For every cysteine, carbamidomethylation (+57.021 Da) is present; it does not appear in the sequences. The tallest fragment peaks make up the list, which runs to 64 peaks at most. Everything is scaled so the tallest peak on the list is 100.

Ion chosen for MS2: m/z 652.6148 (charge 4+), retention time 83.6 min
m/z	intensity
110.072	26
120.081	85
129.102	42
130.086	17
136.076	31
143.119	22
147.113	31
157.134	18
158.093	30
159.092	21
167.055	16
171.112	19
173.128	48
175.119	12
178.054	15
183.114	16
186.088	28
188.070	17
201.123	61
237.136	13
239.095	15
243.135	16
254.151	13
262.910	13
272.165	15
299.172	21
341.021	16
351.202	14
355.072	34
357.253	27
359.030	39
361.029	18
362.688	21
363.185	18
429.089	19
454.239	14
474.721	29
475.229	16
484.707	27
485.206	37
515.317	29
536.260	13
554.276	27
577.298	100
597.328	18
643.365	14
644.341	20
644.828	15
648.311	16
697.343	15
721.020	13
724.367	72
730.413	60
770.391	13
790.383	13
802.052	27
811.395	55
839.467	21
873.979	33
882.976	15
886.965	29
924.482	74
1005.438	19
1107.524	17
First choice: [+42.0106]-KTPEVVQSTRPIIEGSISQGTPIK, probability 35%
Explained peaks: 129.102 y1-H2O, 130.086 y1-NH3, 143.119 a1, 147.113 y1, 171.112 b1, 254.151 b2-H2O, 272.165 b2, 351.202 b3-H2O, 357.253 y3, 515.317 y5, 597.328 b5, 643.365 y6, 730.413 y7, 839.467 b15²⁺, 873.979 b16-H2O²⁺, 882.976 b16²⁺

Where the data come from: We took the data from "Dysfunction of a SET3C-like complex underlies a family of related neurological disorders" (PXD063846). Sample organism: Mus musculus. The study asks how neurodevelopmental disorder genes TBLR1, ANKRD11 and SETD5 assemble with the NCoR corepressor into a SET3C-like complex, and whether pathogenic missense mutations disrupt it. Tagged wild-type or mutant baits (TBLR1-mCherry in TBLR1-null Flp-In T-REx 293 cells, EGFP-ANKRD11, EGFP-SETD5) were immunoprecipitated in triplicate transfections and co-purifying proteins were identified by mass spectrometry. The protease used was trypsin. Precursors were fragmented using HCD.